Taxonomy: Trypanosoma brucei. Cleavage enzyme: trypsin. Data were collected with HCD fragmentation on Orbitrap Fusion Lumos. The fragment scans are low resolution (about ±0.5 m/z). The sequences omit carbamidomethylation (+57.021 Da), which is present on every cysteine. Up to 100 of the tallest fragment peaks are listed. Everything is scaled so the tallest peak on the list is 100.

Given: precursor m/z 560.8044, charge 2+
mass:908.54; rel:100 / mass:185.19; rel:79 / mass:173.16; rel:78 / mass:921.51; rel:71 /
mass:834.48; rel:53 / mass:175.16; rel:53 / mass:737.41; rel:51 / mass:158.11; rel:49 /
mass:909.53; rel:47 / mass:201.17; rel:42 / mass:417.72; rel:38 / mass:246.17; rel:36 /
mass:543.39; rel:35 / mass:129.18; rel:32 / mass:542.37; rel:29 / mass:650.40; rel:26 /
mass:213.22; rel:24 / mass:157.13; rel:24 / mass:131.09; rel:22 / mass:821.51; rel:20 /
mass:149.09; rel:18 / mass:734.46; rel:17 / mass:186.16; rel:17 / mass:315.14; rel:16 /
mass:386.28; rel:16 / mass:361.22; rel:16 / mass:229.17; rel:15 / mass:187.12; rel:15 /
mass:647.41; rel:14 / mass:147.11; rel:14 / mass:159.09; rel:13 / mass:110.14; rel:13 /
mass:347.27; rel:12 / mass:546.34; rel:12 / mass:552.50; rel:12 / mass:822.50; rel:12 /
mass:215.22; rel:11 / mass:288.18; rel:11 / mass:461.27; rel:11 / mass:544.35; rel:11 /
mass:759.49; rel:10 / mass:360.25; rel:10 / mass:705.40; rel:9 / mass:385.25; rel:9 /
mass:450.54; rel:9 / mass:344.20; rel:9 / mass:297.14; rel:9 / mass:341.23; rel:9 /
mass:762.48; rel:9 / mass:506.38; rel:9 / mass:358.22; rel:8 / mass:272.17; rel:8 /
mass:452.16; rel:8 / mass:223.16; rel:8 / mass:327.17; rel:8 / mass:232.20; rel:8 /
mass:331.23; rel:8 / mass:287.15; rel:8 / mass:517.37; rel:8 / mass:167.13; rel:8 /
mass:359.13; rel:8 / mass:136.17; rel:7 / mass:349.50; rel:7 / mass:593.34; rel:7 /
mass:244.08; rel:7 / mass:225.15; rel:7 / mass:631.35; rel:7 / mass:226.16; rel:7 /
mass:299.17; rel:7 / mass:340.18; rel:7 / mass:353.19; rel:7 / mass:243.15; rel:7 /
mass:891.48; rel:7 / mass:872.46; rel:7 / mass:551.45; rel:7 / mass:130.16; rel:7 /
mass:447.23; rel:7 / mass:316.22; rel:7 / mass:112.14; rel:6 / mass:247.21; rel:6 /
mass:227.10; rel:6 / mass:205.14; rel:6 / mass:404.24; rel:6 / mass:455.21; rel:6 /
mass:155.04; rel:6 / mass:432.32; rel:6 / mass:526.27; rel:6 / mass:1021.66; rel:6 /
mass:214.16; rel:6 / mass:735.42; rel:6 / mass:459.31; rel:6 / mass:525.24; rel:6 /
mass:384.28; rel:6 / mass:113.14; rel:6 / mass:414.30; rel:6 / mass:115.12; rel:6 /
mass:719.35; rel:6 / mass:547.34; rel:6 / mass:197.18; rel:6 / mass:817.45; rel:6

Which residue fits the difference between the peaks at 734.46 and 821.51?
They sit 87.05 apart, and that matches serine (S) (residue mass 87.03).

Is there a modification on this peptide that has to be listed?
Nope.

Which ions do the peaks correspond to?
{"y1 +R": 175.16, "y2 +G": 232.20, "y3 +V": 331.23, "y4 +Q": 459.31, "y5 +S": 546.34, "y6 +T": 647.41, "y7 +S": 734.46, "y8 +S": 821.51, "y9 +S": 908.54, "y10 +L": 1021.66, "b2 +VL": 213.22, "y1-NH3": 158.11, "y2-NH3": 215.22, "y9-NH3": 891.48, "b9-NH3": 872.46, "a2": 185.19, "a8": 762.48, "y7 13C": 735.42, "y8 13C": 822.50, "y9 13C": 909.53}

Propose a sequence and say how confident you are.
- VLSSSTSQVGR [99%]

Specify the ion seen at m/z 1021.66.
For m/z 1021.66, the assignment is y10: the last 10 residues (LSSSTSQVGR), charge 1+.

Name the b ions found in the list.
b2.